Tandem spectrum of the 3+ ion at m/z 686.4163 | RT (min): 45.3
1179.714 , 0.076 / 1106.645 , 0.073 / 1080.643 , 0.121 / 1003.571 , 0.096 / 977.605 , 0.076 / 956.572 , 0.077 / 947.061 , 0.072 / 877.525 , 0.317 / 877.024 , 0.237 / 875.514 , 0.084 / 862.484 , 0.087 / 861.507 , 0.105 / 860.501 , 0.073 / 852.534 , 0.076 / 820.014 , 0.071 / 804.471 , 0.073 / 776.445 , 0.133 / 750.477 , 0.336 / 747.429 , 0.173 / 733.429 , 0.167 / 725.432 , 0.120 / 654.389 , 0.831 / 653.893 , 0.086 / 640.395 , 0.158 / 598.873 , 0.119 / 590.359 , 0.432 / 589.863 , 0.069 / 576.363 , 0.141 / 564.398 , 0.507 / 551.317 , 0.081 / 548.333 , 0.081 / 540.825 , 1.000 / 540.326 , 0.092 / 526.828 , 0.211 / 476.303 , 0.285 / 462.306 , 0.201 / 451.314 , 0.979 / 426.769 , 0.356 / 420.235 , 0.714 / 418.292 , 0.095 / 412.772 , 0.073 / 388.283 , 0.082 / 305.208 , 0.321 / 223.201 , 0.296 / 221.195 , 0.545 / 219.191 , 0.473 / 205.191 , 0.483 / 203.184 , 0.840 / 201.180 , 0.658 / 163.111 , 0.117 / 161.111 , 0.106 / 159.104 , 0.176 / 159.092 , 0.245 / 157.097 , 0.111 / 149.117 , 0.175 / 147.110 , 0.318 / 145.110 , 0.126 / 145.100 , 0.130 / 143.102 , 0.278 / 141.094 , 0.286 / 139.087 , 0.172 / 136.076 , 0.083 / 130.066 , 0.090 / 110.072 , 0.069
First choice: (itraq8)-DK(itraq8)VEVQWLK(itraq8)
Certainty: 0.99
Also possible: nothing close
Formula: C74[13C]21H157N22[15N]3O24 | Theoretical neutral mass: 2056.2449 Da | Matched intensity: 42% | Bonds covered: 8 of 8 | Neutral mass: 2056.227 Da
What each peak is: imm W 159.092; b1 420.235; b2^2 426.769; y1 451.314; b3^2 476.303; b4^2 540.825; y2 564.398; b5^2 590.359; b6^2 654.389; b7^2 747.429; y3 750.477; b2 852.534; y4-17 861.507; y5 977.605; b4 1080.643; y6 1106.645; b5 1179.714

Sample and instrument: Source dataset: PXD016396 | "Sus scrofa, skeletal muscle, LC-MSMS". Taxonomy: Sus scrofa domesticus. The sample: run type: fraction series; strain: Duroc x Landrace x Large White crossbred; material: longissimus dorsi skeletal muscle; multiplexed diets: control (1.31% lysine), lysine deficiency (0.83% lysine), lysine rescue, pooled reference; fraction: 14. The enzyme used for digestion was trypsin. Which instrument and fragmentation? Orbitrap Fusion and HCD.